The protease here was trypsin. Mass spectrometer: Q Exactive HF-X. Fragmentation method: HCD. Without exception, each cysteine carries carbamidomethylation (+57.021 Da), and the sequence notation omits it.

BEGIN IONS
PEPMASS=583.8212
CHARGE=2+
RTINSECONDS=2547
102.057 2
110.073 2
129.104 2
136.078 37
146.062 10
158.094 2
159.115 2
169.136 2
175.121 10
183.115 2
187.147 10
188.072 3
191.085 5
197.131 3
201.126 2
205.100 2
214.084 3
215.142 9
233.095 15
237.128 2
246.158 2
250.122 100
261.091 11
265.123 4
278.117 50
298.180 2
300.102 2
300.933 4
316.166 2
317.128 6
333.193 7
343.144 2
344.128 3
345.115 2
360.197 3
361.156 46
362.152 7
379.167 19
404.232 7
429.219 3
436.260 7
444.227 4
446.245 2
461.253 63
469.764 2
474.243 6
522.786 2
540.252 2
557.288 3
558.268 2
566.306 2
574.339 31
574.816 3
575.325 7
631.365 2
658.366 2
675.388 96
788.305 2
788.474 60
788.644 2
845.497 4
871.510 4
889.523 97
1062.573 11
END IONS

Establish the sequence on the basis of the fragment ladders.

Precursor at m/z 583.8212 and 2+, hence neutral mass 1165.628 Da.

y series (read from the C-terminus; start 19.018, water plus a proton):
y1 175.121: +156.103 = R
y2 246.158: +71.037 = A
y3 333.193: +87.035 = S
y4 404.232: +71.039 = A
y5 461.253: +57.021 = G
y6 574.339: +113.086 = L/I
y7 675.388: +101.049 = T
y8 788.474: +113.086 = L/I
y9 889.523: +101.049 = T
Remainder from the last y ion to MH+: 277.11 = a gap, perhaps N + Y

b series, N-terminal end first, starting from the mass of a proton (1.007):
b2 278.117: +277.110 = a gap, perhaps N + Y
b3 379.167: +101.050 = T

That gives <gap 277.110>TLTLGASAR; these steps do not settle the rest. L is written for L/I.

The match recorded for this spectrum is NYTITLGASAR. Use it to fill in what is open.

Gap 277.110 -> NY (277.106)
Calculated mass 1165.609 Da; observed 1165.628 Da.

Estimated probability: 0.99
Peak identities: immonium Y = 136.078, y1-NH3 = 158.094, y1 = 175.121, TI-CO internal = 187.147, TI-H2O internal = 197.131, TI internal = 215.142, YT-CO internal = 237.128, y2 = 246.158, a2 = 250.122, b2-NH3 = 261.091, YT internal = 265.123, b2 = 278.117, y3-NH3 = 316.166, y3 = 333.193, b3-H2O = 361.156, b3 = 379.167, y4 = 404.232, y9-H2O++ = 436.260, y5-NH3 = 444.227, y5 = 461.253, b4-H2O = 474.243, y6 = 574.339, p-H2O++ = 574.816, y7-NH3 = 658.366, y7 = 675.388, y8 = 788.474, y9-H2O = 871.510, y9 = 889.523